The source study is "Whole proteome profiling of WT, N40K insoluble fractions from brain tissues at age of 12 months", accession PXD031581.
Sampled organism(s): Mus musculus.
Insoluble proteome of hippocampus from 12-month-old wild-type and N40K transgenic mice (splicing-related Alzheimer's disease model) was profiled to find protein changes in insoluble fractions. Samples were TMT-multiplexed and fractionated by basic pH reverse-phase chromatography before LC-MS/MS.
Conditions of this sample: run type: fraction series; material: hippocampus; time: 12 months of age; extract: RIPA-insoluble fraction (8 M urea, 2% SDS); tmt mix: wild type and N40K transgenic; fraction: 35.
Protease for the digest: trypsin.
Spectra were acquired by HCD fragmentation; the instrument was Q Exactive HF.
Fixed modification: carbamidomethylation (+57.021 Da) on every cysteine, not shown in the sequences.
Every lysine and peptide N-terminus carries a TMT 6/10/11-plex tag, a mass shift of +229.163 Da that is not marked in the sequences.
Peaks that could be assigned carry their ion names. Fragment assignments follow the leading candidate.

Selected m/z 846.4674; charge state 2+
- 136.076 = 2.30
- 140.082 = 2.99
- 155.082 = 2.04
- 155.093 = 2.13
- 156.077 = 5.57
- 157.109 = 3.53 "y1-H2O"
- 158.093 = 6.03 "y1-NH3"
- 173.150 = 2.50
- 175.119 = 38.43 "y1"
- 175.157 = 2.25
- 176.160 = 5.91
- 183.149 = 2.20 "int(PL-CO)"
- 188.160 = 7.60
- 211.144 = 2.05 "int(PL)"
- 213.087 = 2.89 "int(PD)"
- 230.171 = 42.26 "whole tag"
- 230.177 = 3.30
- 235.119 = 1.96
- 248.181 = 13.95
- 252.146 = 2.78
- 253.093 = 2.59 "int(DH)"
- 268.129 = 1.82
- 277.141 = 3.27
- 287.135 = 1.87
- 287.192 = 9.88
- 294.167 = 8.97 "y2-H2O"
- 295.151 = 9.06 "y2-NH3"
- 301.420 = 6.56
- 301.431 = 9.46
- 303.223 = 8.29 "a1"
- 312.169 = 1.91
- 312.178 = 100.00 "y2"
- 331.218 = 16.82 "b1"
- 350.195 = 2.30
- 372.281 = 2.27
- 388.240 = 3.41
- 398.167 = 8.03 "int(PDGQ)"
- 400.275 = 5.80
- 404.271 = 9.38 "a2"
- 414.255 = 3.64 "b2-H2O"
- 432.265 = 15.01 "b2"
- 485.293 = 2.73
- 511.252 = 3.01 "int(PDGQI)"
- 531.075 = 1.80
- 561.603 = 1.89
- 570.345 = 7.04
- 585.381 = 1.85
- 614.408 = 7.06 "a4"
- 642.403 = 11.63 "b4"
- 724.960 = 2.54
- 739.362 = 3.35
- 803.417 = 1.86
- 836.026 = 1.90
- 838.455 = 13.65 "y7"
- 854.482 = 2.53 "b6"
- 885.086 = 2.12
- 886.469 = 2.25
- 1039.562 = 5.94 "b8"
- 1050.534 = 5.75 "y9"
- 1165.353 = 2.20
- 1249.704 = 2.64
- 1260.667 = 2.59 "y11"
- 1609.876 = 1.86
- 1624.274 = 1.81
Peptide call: TTPLPDGQILDHR (confident)
PTMs: only the fixed ones | Explained intensity: 70% | Source protein: Inositol-trisphosphate 3-kinase A (Itpka, Q8R071) | Location: 418-430 | Taxon: Mus musculus | Observed mass: 1690.920 Da | Order taken from the database: P3-L4, P5-D6, G7-Q8, I9-D11